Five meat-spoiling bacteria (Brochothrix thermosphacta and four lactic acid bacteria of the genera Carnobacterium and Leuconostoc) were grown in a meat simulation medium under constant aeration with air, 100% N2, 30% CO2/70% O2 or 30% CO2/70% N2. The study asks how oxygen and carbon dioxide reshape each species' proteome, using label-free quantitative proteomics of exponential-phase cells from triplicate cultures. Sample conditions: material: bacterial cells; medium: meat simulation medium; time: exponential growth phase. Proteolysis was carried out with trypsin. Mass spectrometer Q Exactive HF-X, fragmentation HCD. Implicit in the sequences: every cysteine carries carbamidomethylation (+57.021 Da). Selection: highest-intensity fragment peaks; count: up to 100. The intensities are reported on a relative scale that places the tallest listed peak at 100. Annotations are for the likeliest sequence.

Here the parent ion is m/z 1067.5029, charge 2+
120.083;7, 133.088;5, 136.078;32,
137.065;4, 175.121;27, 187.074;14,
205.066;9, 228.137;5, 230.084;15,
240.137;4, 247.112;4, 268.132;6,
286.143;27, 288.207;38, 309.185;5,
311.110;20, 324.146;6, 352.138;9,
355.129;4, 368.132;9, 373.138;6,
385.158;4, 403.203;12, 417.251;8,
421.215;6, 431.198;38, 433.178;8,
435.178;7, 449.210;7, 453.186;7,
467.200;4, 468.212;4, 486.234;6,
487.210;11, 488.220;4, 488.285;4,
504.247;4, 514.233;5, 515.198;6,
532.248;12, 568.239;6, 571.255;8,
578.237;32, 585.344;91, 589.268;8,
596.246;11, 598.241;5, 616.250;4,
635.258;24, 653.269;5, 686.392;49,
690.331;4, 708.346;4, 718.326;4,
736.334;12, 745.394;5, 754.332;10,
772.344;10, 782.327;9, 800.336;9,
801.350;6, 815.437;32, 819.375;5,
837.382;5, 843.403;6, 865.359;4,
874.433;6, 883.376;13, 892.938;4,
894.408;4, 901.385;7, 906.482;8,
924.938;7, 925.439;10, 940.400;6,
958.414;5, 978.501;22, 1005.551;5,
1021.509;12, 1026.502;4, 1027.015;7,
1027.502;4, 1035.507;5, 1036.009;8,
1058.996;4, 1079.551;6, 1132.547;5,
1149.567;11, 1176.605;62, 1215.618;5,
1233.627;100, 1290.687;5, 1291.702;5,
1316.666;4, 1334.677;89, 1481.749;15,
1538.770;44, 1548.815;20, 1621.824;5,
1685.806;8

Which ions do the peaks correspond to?
| m/z | ion |
|---|---|
| 175.121 | y1 |
| 288.207 | y2 |
| 417.251 | y3 |
| 488.285 | y4 |
| 585.344 | y5 |
| 686.392 | y6 |
| 815.437 | y7 |
| 978.501 | y8 |
| 1079.551 | y9 |
| 1176.605 | y10 |
| 1233.627 | y11 |
| 1334.677 | y12 |
| 1481.749 | y13 |
| 1538.770 | y14 |
| 1685.806 | y15 |
| 843.403 | y15++ |
| 924.938 | y16++ |
| 187.074 | b2 |
| 286.143 | b3 |
| 449.210 | b4 |
| 596.246 | b5 |
| 653.269 | b6 |
| 800.336 | b7 |
| 901.385 | b8 |
| 958.414 | b9 |
| 1215.618 | y11-H2O |
| 1316.666 | y12-H2O |
| 892.938 | y16-CH4SO++ |
| 268.132 | b3-H2O |
| 431.198 | b4-H2O |
| 532.248 | b5-CH4SO |
| 578.237 | b5-H2O |
| 589.268 | b6-CH4SO |
| 635.258 | b6-H2O |
| 782.327 | b7-H2O |
| 883.376 | b8-H2O |
| 894.408 | b9-CH4SO |
| 940.400 | b9-H2O |
| 421.215 | a4 |
| 772.344 | a7 |
| 1035.507 | precursor-CH4SO++ |
| 1058.996 | precursor-NH3++ |
| 205.066 | int(M[Oxidation]G) |
| 311.110 | int(YM[Oxidation]) |
| 352.138 | int(M[Oxidation]GF) |
| 368.132 | int(YM[Oxidation]G) |
| 403.203 | int(FTGP) |
| 453.186 | int(M[Oxidation]GFT) |
| 467.200 | int(GVYM[Oxidation]) |
| 120.083 | Imm-F |
| 136.078 | Imm-Y |
| 925.439 | y16++ isotope |
| 1036.009 | precursor-CH4SO++ isotope |

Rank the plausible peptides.
EGVYM[Oxidation]GFTGPTYETPAEIR (very likely)

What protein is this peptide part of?
Purine nucleoside phosphorylase (CKN69_05980, A0A7Z8G4G9, Carnobacterium divergens), residues 183 to 201; number of other genes with the same peptide: 1.

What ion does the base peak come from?
The identity of the m/z 1233.627 peak is y11: the last 11 residues (GPTYETPAEIR), charge 1+.